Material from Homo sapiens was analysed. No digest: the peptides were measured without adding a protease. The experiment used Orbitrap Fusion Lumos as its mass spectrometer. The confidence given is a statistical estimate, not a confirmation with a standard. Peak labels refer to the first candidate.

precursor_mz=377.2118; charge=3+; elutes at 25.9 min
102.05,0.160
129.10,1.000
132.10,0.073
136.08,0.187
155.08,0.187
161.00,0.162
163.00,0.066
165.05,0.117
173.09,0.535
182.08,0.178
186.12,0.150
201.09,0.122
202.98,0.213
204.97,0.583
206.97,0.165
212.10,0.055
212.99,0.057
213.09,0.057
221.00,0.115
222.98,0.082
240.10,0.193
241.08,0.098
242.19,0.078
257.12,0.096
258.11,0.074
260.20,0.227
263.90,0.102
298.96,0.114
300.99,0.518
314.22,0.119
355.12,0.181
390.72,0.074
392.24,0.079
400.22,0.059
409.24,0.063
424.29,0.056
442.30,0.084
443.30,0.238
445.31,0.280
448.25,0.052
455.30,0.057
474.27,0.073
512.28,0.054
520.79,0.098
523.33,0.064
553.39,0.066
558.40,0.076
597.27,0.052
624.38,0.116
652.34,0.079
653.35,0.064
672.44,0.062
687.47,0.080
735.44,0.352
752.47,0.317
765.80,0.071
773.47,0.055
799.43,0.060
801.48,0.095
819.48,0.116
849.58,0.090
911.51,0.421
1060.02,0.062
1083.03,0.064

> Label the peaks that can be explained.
{"132.10": "y1 +L", "260.20": "y2 +K", "445.31": "y4 +GK", "558.40": "y5 +L", "672.44": "y6 +N", "801.48": "y7 +E", "201.09": "b2 +AE", "242.19": "y2-18", "392.24": "y7-18^2", "520.79": "y9-18^2", "173.09": "a2", "102.05": "immonium E"}

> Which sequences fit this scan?
AEQENLGKKL 99%

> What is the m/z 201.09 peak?
At m/z 201.09: b2, corresponding to the first 2 residues (AE), charge 1+.